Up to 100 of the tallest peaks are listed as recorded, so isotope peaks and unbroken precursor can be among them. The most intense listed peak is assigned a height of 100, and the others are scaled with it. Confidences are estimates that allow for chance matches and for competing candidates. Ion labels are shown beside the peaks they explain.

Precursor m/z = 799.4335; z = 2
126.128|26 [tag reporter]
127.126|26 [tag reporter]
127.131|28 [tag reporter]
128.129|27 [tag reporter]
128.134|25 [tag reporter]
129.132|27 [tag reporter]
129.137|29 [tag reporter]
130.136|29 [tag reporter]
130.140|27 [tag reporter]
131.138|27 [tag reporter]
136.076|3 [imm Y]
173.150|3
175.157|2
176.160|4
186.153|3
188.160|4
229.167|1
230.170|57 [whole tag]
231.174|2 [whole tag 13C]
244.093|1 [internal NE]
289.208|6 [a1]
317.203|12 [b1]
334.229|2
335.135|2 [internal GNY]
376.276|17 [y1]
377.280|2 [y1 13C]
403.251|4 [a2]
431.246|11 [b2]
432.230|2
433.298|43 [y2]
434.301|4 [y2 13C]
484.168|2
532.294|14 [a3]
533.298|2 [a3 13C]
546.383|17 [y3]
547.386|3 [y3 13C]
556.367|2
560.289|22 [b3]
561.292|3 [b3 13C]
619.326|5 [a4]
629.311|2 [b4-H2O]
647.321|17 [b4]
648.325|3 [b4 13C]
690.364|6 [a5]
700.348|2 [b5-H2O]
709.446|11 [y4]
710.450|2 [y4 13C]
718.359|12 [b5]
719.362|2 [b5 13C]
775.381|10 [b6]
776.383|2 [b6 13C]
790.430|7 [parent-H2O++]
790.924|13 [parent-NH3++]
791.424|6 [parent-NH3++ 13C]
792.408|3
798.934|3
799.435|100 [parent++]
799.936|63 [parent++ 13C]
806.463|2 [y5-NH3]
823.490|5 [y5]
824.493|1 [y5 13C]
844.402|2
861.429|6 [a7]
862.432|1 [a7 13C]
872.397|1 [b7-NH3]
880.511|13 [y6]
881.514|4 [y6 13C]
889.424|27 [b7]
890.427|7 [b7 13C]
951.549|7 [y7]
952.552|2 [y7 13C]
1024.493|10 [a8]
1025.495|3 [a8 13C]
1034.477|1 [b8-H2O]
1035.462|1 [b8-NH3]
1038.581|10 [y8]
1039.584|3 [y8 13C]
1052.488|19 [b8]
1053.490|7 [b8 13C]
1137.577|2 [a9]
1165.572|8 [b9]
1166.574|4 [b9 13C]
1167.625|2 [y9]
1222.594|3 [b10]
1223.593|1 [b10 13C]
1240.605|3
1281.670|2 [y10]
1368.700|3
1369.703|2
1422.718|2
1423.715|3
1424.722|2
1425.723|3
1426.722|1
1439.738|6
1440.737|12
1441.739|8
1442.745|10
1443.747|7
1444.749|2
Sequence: (tmt)-SNESAGNYIGK(tmt)
Certainty: almost certain, 99%
Chemical formula: C63[13C]8H114N16[15N]2O23; Calculated monoisotopic mass: 1596.8513 Da; Matched intensity: 90%; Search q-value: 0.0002; Species: Drosophila melanogaster; Precursor neutral mass: 1596.852 Da

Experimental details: Taxonomy: Drosophila melanogaster. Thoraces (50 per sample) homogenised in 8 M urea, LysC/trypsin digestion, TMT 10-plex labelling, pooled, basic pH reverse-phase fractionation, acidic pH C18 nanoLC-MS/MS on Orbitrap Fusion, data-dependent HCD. The sample: run type: fraction series; strain: w1118; material: thorax (skeletal muscle), male; mixed conditions: age 1 week and 8 weeks; fraction: 14. Proteins were subjected to digestion with trypsin. Instrument: Orbitrap Fusion (fragmentation by HCD).